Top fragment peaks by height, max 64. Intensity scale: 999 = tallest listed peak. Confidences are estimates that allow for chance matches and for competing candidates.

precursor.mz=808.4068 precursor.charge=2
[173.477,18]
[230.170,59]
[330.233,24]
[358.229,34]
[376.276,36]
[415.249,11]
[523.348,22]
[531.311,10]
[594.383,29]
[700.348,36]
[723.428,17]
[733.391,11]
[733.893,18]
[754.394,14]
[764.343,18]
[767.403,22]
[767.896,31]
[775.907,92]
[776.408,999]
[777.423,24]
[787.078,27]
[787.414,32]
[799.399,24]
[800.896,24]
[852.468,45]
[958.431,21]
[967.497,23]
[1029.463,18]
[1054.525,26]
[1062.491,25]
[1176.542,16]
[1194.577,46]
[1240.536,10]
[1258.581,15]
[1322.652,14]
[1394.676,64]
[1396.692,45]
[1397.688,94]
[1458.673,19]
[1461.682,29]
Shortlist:
1. (+229.16)-QGM(+15.99)SDEEAFK(+229.16) [99%]
Chemical formula: C63[13C]8H112N14[15N]2O24S
Error: +1.6 ppm
Matched intensity: 71%
Cleavages seen: 9 of 9
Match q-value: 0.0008
Source protein: Acetohydroxy-acid reductoisomerase (CHLRE_10g434750v5, A8IAT4)
Species: Chlamydomonas reinhardtii
Neutral mass: 1614.799 Da
Order not shown by the fragments: none
Identified fragments: {"376.276": "y(1)", "523.348": "y(2)", "594.383": "y(3)", "723.428": "y(4)", "852.468": "y(5)", "967.497": "y(6)", "1054.525": "y(7)", "1258.581": "y(9)", "358.229": "b(1)", "415.249": "b(2)", "764.343": "b(5)", "1240.536": "b(9)", "1194.577": "y(9)-CH4SO", "700.348": "b(5)-CH4SO", "958.431": "b(7)-CH4SO", "1029.463": "b(8)-CH4SO", "1176.542": "b(9)-CH4SO", "330.233": "a(1)", "776.408": "p-CH4SO++", "799.399": "p-H2O++", "230.170": "cleaved tag"}

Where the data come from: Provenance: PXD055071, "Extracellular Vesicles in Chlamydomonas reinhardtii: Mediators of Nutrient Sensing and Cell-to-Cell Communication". Biological source: Chlamydomonas reinhardtii. Sample conditions: material: extracellular vesicles from culture medium. Protein digestion was performed with trypsin. MS2 spectra: HCD, acquired on Orbitrap Fusion.